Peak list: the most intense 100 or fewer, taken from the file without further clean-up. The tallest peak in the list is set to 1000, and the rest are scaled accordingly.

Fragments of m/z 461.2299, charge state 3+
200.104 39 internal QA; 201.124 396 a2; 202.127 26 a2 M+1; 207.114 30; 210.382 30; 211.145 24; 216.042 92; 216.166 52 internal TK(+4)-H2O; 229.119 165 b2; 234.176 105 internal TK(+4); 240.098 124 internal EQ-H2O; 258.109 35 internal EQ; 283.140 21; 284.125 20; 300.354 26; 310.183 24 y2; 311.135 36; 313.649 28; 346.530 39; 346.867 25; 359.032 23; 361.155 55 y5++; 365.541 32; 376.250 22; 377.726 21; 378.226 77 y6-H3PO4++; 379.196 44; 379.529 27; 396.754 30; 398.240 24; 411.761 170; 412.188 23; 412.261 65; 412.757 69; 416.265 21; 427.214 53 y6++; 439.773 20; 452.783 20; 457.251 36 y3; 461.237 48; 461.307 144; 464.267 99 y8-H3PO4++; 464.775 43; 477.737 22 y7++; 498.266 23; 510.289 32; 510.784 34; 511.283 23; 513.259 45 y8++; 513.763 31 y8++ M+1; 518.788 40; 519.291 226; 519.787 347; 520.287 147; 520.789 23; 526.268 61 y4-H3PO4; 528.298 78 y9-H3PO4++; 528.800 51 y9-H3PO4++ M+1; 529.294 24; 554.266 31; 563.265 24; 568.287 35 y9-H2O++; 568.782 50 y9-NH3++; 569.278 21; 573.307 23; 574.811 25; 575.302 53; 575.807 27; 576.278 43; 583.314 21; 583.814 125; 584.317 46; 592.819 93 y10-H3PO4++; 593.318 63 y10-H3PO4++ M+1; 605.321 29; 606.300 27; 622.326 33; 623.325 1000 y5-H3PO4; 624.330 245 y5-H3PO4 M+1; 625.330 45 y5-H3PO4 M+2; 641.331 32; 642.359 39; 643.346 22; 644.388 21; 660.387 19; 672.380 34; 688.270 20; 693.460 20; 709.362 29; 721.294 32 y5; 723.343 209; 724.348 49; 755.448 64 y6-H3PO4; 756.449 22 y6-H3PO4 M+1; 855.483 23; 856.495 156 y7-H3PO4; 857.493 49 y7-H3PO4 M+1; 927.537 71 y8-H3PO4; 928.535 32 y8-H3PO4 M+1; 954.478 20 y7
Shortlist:
- VEQATK(+4)PS(ph)FER(+6) - 99%
Molecular formula: C50[13C]6H87[2H]4N16O22P
Matched intensity: 53%
Bonds covered: 7 of 10
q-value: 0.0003
Protein's organism: Homo sapiens
Precursor neutral mass: 1380.668 Da
Order not fixed by the main ion series: V1-E2, P7-S8, E10-R11

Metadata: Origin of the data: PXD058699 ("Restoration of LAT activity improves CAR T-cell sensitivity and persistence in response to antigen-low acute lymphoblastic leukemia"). Sample species: Homo sapiens. Sample conditions: strain: Jurkat (CD22BBz CAR clone) co-incubated with NALM6; material: cells; time: 15 min co-incubation; extract: phosphopeptides (TiO2 and Fe-NTA enrichment); fraction: high pH fraction 6. The proteins underwent trypsin digestion. Peptides were fragmented with HCD and the spectra were recorded on Q Exactive HF-X.